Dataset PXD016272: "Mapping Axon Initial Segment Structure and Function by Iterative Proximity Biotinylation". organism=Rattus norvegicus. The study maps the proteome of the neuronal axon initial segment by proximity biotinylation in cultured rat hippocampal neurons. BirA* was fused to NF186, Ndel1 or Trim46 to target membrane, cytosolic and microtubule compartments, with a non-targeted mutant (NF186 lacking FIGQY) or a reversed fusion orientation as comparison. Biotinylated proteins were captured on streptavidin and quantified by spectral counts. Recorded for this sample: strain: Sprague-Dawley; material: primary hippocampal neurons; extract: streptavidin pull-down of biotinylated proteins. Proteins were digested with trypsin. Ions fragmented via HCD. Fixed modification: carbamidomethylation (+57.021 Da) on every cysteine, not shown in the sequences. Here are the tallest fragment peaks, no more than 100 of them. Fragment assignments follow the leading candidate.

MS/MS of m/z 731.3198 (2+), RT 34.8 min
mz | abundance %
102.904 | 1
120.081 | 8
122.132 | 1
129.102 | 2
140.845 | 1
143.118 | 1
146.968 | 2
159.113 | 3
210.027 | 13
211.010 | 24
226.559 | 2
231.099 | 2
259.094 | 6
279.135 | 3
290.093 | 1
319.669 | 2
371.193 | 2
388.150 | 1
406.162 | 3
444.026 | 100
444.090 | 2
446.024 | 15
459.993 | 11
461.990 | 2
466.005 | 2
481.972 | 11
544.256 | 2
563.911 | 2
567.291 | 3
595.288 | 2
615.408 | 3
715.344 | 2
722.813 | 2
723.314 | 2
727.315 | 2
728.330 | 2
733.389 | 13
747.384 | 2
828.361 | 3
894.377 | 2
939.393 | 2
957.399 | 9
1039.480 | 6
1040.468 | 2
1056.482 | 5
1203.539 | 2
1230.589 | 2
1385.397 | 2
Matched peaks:
y5: 567.291
y6 +C: 727.315
y7 +T: 828.361
y8 +E: 957.399
y9 +V: 1056.482
y10 +F: 1203.539
b2 +EE: 259.094
b3 +F: 406.162
y1-H2O: 129.102
y8-H2O: 939.393
b3-H2O: 388.150
a2: 231.099
precursor-NH3++: 722.813
Imm-F: 120.081
precursor-NH3++ iso1: 723.314
Best match: EEFVETCPGEHK
Probability: 99%
Lower-ranked matches: none
Mass error: +0.6 ppm
Matched intensity: 18%
Backbone bonds with an ion: 6 of 11
Protein: Microtubule-associated protein 2 (Map2, P15146)
Taxon: Rattus norvegicus
Order taken from the database: P8-K12